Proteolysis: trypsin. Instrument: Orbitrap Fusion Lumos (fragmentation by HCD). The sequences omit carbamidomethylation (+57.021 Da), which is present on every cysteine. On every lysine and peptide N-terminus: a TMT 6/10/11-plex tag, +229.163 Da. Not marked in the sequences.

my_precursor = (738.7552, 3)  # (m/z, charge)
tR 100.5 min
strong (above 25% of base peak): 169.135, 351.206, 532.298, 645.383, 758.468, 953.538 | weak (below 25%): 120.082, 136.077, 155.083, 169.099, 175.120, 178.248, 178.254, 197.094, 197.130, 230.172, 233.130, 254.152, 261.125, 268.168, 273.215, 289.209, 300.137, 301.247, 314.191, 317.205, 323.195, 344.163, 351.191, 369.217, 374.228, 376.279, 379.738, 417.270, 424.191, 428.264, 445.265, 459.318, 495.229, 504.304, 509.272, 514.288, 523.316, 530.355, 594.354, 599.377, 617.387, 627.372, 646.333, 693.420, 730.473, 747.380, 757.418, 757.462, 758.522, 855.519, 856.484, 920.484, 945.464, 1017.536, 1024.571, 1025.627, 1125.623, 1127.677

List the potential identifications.
SGASLLPVATAPYYAM[+15.9949]K
Reliability: secure, 99%

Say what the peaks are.
136.077	imm. Y
169.099	int. AP
169.135	int. PV-CO
197.130	int. PV
230.172	intact tag
233.130	int. PY-CO
261.125	int. PY
268.168	int. PVA
289.209	a1
317.205	b1
369.217	int. PVAT
374.228	b2
376.279	y1
417.270	a3
424.191	int. PYY
445.265	b3
459.318	y2-CH4SO
495.229	int. APYY
504.304	a4
509.272	y6^2+
514.288	b4-H2O
523.316	y2
530.355	y3-CH4SO
532.298	b4
594.354	y3
617.387	a5
627.372	b5-H2O
645.383	b5
693.420	y4-CH4SO
730.473	a6
757.418	y4
758.468	b6
855.519	b7
856.484	y5-CH4SO
920.484	y5
953.538	y6-CH4SO
1017.536	y6
1024.571	y7-CH4SO
1025.627	b9
1125.623	y8-CH4SO

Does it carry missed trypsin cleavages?
There are none.

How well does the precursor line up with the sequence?
Calculated m/z 738.7463 implies an error of +12.0 ppm.